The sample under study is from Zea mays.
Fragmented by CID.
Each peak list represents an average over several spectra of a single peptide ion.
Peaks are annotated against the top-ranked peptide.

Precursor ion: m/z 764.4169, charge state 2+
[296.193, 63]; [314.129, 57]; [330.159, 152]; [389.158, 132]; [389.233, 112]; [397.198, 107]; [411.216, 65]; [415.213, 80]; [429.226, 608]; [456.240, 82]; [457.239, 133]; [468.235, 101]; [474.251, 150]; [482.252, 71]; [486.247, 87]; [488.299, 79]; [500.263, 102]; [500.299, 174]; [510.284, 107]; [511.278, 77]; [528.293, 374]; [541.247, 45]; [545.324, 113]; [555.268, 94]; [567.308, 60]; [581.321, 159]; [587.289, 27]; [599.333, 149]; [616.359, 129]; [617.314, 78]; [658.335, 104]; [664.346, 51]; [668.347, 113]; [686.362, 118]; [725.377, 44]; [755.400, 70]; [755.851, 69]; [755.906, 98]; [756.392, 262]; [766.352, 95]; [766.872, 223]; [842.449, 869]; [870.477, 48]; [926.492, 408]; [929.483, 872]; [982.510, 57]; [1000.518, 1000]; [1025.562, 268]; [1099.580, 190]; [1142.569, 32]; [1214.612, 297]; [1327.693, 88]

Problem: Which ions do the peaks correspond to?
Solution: 296.193 is b3-H2O | 314.129 is internal SPE | 330.159 is internal TID | 389.233 is y3 | 411.216 is b4-H2O | 429.226 is b4 | 456.240 is y9-H2O++ | 488.299 is y4 | 500.299 is a5 | 510.284 is b5-H2O | 528.293 is b5 | 545.324 is y5 | 567.308 is internal PEAGVI | 581.321 is b6-H2O | 599.333 is b6 | 616.359 is y6 | 664.346 is y13++ | 668.347 is b7-H2O | 686.362 is b7 | 755.400 is prec-H2O++ | 755.906 is prec-NH3++ | 842.449 is y8 | 929.483 is y9 | 982.510 is y10-H2O | 1000.518 is y10 | 1099.580 is y11 | 1214.612 is y12 | 1327.693 is y13

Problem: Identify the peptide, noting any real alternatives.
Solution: VTIDVASPEAGVIEK
Match confidence: firm, 99%

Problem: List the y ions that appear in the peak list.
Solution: y3, y4, y5, y6, y8, y9, y10, y11, y12 and y13.

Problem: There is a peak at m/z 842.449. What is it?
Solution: Peak at m/z 842.449, assigned y8: the last 8 residues (PEAGVIEK), charge 1+.

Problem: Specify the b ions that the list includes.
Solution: b4, b5, b6 and b7.